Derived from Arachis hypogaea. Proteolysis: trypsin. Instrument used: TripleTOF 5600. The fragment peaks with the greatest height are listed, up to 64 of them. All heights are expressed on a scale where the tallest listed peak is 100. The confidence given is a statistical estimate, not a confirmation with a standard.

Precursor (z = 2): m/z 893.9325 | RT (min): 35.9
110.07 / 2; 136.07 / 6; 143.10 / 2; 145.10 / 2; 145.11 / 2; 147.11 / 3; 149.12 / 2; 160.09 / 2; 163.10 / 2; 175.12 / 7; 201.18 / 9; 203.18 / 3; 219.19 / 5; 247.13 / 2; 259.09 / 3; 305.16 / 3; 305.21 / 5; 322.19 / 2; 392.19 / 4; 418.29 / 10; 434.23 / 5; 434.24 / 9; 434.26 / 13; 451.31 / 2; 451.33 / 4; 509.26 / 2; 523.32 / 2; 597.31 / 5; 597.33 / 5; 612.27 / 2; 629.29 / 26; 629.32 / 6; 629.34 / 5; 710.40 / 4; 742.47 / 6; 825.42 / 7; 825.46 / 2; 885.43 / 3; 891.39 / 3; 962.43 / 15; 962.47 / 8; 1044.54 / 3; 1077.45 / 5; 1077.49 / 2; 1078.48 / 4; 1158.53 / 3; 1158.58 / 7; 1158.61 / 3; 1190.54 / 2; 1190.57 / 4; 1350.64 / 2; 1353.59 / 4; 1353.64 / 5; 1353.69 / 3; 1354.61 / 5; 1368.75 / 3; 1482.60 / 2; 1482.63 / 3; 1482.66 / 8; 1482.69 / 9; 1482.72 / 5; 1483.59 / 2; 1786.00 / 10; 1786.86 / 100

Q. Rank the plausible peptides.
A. [+304.2054]-EYIDAFDGYSFR (0.99)

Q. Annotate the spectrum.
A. immonium Y 136.07, y1 175.12, y2-17 305.16, intact tag 305.21, y2 322.19, y3-17 392.19, b1 434.26, b2 597.31, y5-17 612.27, y5 629.29, b3 710.40, b4 825.42, y7 891.39, y8 962.43, y9 1077.45, b7 1158.58, y10 1190.54, y11 1353.59, p 1786.86

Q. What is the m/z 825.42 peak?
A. m/z 825.42 is identified as b4, representing the first 4 residues (EYID), charge 1+.

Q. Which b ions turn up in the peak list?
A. b1, b2, b3, b4 and b7.

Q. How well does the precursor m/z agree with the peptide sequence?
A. Theoretical m/z = 893.9331, thus error = -0.7 ppm.